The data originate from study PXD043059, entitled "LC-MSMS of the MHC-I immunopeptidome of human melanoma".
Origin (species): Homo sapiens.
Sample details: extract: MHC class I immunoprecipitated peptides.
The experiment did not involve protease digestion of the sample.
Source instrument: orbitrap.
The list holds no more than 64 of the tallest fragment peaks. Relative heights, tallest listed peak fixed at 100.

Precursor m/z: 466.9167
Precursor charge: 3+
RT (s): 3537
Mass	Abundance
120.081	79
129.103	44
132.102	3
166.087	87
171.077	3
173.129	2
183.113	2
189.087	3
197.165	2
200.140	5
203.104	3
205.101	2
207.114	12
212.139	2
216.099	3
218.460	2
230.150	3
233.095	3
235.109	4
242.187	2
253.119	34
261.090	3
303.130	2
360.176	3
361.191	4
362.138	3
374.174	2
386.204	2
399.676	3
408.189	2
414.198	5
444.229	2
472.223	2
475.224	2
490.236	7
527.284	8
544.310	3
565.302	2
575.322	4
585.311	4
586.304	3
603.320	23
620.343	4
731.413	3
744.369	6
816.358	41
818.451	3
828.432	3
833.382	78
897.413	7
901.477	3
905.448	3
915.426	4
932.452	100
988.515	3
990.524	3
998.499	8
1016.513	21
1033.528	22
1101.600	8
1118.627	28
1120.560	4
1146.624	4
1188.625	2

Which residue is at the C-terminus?
Residue: phenylalanine (F).

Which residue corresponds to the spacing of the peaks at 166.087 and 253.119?
A difference of 87.032 is observed; it matches serine (S), residue mass 87.032.

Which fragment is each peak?
166.087 [y1 +F] | 253.119 [y2 +S] | 230.150 [b2 +KT] | 361.191 [b3 +M] | 490.236 [b4 +E] | 603.320 [b5 +L] | 731.413 [b6 +K] | 818.451 [b7 +S] | 1033.528 [b9 +TN] | 1146.624 [b10 +I] | 235.109 [y2-18] | 212.139 [b2-18] | 472.223 [b4-18] | 585.311 [b5-18] | 901.477 [b8-18] | 1016.513 [b9-17] | 565.302 [b10-17^2+] | 575.322 [a5] | 1118.627 [a10] | 171.077 [internal-ST-18] | 189.087 [internal-ST] | 205.101 [internal-TM-28] | 216.099 [internal-TN] | 233.095 [internal-TM] | 242.187 [internal-LK] | 261.090 [internal-ME] | 303.130 [internal-STN] | 362.138 [internal-TME] | 374.174 [internal-MEL] | 475.224 [internal-TMEL] | 120.081 [F immonium]

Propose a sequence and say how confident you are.
1. KTMELKSTNISF (0.99)

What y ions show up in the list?
y1 and y2.

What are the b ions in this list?
b2, b3, b4, b5, b6, b7, b9 and b10.

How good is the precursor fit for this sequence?
m/z calculated: 466.9148. Resulting error: +4.2 ppm.

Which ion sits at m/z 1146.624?
For m/z 1146.624, the assignment is b10: the first 10 residues (KTMELKSTNI), charge 1+.